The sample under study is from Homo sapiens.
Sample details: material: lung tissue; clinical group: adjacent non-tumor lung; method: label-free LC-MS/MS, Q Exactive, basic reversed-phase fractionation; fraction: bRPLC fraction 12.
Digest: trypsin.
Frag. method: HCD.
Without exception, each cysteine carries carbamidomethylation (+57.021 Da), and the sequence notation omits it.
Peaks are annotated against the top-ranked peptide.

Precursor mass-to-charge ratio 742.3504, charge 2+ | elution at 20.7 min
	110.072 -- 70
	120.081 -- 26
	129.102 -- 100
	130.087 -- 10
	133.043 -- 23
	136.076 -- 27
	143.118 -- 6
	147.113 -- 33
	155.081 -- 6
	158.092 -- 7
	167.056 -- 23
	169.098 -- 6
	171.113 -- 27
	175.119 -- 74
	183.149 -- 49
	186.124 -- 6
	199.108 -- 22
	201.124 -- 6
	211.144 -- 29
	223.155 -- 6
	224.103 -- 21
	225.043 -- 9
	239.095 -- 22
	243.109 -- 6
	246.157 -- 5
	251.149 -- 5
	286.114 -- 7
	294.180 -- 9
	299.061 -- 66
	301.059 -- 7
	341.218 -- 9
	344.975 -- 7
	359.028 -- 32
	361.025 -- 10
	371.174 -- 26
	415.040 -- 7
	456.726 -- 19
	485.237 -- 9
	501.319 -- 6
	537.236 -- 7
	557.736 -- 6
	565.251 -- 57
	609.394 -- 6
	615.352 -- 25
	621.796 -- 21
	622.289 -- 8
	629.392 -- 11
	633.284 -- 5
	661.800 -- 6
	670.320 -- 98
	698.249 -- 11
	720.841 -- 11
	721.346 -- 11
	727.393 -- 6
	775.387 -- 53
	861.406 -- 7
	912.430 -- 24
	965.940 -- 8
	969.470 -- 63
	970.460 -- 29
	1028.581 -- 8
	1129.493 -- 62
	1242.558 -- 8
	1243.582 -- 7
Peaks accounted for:
  110.072 imm(H)
  133.043 imm(C(cam))
  158.092 y1-17
  175.119 y1
  183.149 PL-28 internal
  211.144 PL internal
  224.103 b2-18
  371.174 PLC internal
  456.726 y7^2
  485.237 y8^2
  501.319 y4
  565.251 y9^2
  615.352 y5
  621.796 y10^2
  661.800 y11-17^2
  670.320 y11^2
  775.387 y6
  912.430 y7
  969.470 y8
  1129.493 y9
Sequences that fit: {"(carb)-TPLCGHCNNVIR": "99%"}
PTMs: carbamylation on the N-terminus
Calculated mass: 1482.6820 Da
Precursor error: +2.9 ppm
Cleavages seen: 9 of 11
From protein: LIM domain-binding protein 3 (LDB3, O75112)
Protein positions: 548-559
Protein's organism: Homo sapiens
Precursor neutral mass: 1482.686 Da
Order taken from the database: N9-I11